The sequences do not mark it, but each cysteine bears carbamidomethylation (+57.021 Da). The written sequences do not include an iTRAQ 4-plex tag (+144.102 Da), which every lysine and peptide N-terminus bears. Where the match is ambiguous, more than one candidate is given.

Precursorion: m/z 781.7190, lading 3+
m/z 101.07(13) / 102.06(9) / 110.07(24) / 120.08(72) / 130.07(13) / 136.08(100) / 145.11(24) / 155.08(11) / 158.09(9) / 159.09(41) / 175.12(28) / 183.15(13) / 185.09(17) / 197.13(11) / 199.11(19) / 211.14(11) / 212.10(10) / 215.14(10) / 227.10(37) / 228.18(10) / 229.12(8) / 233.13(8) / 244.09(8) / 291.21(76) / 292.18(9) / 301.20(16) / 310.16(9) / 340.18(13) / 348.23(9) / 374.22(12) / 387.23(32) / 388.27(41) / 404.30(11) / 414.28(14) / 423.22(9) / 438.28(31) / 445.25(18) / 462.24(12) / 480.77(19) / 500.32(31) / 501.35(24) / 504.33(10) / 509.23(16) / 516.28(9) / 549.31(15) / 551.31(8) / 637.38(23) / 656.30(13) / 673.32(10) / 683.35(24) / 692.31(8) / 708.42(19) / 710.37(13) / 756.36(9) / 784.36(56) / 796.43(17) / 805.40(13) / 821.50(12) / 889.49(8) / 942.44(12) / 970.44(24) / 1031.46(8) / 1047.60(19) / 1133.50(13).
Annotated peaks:
mz,ion
136.08,imm(Y)
291.21,y1
120.08,imm(F)
784.36,b5
159.09,imm(W)
227.10,int PE
438.28,y2
970.44,b6
145.11,cleaved tag
637.38,y4
708.42,y5
1047.60,y8
199.11,int PE-CO
509.23,b3
549.31,y3-NH3
101.07,imm(Q)
340.18,int PEL
656.30,b4
1133.50,b7
942.44,a6
821.50,y6
102.06,imm(E)
292.18,b1
756.36,a5
Plausible peptides:
  FGCFQWYYPELAAQFK (confident)
PTMs: only the fixed ones
Formula: C109[13C]6H155N23[15N]2O26S
Monoisotopic mass: 2342.1438 Da
Precursor mass error: -3.7 ppm
Explained intensity: 54%
Backbone bonds with an ion: 12 of 15
Protein: Protein XRP2 (Rp2, Q9EPK2)
Protein positions: 142-157
Organism: Mus musculus
Observed mass: 2342.135 Da

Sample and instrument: The sample was taken from Mus musculus. Conditions of this sample: material: sperm; itraq mix: Cmtm4 knockout and wild type. Digestion: trypsin. Acquired on Q Exactive.